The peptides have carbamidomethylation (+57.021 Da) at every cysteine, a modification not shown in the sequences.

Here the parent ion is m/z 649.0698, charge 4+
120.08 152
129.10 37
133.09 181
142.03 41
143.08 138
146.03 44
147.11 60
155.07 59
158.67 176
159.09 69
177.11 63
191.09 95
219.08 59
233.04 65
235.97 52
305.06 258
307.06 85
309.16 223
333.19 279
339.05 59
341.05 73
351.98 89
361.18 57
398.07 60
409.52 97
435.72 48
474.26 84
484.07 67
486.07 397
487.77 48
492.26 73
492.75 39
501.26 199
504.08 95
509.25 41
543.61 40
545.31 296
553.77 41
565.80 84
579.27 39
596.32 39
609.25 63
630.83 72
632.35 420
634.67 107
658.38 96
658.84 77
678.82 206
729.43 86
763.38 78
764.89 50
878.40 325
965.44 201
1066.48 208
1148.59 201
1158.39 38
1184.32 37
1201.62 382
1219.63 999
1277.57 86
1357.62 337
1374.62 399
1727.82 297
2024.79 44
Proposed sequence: HKFM(ox)VQTIFAPPNTSDMEAVWK, good
Chemical formula: C118H177N29O33S2
Mass error: -0.2 ppm
Matched intensity: 53%
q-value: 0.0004
From protein: Vesicle-associated membrane protein-associated protein A (VAPA, Q9P0L0)
Species: Homo sapiens
Precursor neutral mass: 2592.250 Da
Peaks accounted for: F immonium at 120.08; y1-H2O at 129.10; y1 at 147.11; W immonium at 159.09; int(PPN) at 309.16; y2 at 333.19; b7-H2O²⁺ at 435.72; b8-H2O²⁺ at 492.26; b8-NH3²⁺ at 492.75; b8²⁺ at 501.26; b14³⁺ at 543.61; b9-H2O²⁺ at 565.80; b11²⁺ at 658.84; y12-H2O²⁺ at 678.82; y6 at 763.38; y7 at 878.40; y8 at 965.44; y9 at 1066.48; b9 at 1148.59; b10-H2O at 1201.62; b10 at 1219.63; y11 at 1277.57; y12-NH3 at 1357.62; y12 at 1374.62

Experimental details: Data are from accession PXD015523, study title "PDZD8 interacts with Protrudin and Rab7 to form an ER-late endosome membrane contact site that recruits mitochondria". The sample is from Homo sapiens. Conditions of this sample: strain: HCT116; material: cells; treatment: DSP crosslinking; extract: immunoprecipitation, on-bead tryptic digest. Enzyme used for proteolysis: trypsin. Tandem mass spectra were obtained on Q Exactive Plus. Fragments with a clear isotope pattern were recalculated as singly charged ions.